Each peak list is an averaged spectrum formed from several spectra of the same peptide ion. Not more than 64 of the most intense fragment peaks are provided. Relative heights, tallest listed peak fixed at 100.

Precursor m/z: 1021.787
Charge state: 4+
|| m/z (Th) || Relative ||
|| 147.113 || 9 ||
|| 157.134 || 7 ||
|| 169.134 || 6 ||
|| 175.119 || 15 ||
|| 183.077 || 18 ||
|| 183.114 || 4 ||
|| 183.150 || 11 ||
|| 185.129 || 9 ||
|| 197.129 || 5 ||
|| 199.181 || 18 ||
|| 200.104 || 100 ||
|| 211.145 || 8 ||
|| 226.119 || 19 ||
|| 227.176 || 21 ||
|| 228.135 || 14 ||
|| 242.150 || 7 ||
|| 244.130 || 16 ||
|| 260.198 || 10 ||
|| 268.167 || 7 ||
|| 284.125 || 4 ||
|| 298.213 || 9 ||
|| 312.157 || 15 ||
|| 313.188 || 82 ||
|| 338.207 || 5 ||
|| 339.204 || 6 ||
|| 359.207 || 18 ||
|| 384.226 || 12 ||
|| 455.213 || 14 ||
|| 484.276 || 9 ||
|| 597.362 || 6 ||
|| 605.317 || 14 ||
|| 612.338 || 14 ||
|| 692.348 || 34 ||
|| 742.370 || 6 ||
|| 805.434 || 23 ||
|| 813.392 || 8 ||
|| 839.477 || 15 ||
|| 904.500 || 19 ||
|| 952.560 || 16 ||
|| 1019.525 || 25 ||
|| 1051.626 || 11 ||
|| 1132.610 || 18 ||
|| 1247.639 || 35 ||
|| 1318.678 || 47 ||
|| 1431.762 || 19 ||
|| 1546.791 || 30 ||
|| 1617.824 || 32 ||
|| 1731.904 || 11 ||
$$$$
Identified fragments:
147.113 → y1 +K
260.198 → y2 +L
605.317 → y5 +TED
692.348 → y6 +S
805.434 → y7 +L
904.500 → y8 +V
1019.525 → y9 +D
1132.610 → y10 +L
1247.639 → y11 +D
1318.678 → y12 +A
1431.762 → y13 +L
1546.791 → y14 +D
1617.824 → y15 +A
211.145 → b2 +IP
813.392 → b16-17^2
1731.904 → b34-17^2
183.150 → a2
157.134 → LA-28 internal
185.129 → LA internal
199.181 → LL-28 internal
200.104 → AQ internal
227.176 → LL internal
228.135 → LGG internal
242.150 → QL internal
268.167 → PLG internal
298.213 → LLA internal
313.188 → AQL internal
Best candidate: IPEPLGGAHRN(deam)PEAMAASLKAQLLADLADLDVLSTEDLK, probable, 90%
Modified residues: deamidation on N11; Formula: C178H295N47O60S; Calculated monoisotopic mass: 4083.1198 Da; Explained intensity: 73%; Species: Escherichia coli; Order not fixed by the main ion series: I1-P2, E3-L24, T35-D37

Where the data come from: Organism: Escherichia coli. The fragments were produced by HCD.